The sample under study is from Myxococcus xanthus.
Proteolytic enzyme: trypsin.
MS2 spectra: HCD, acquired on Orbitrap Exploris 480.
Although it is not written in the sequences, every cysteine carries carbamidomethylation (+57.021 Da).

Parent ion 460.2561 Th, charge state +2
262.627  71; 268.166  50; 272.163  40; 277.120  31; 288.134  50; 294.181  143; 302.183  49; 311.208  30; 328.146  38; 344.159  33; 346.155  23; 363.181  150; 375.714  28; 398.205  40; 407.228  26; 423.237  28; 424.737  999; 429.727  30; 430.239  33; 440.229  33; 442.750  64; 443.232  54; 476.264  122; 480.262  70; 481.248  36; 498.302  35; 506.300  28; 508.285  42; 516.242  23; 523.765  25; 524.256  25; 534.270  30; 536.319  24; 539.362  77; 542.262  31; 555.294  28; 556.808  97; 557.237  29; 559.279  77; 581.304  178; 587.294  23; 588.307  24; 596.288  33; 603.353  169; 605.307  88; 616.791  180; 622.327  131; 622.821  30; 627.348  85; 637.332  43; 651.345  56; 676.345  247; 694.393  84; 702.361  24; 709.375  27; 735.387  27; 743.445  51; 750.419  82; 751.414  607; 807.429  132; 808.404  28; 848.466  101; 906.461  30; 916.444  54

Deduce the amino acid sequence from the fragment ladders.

Neutral precursor mass: 918.498 Da, from m/z 460.2561 at charge 2+.

y ladder, starting at 19.018 for water plus a proton, read from the C-terminus:
y2 294.181: +275.163 = perhaps F + K (order unknown)
y3 480.262: +186.081 = W
y4 581.304: +101.042 = T
y5 694.393: +113.089 = L/I
y6 751.414: +57.021 = G
y7 848.466: +97.052 = P
Whole peptide (MH+) minus the last y ion: 71.04 = A

Combined: APGLTW[gap 275.163]. These steps give only the mass of each gap. Any L could be I.

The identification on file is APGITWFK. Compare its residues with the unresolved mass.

- FK: calculated 275.163, observed 275.163
Peptide mass: 918.496 Da (calculated).

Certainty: confident, 99%
Explained peaks: 268.166 PGI internal | 272.163 GIT internal | 288.134 TW internal | 294.181 y2 | 424.737 y7^2 | 480.262 y3 | 555.294 PGITW internal | 581.304 y4 | 694.393 y5 | 702.361 PGITWF internal | 751.414 y6 | 848.466 y7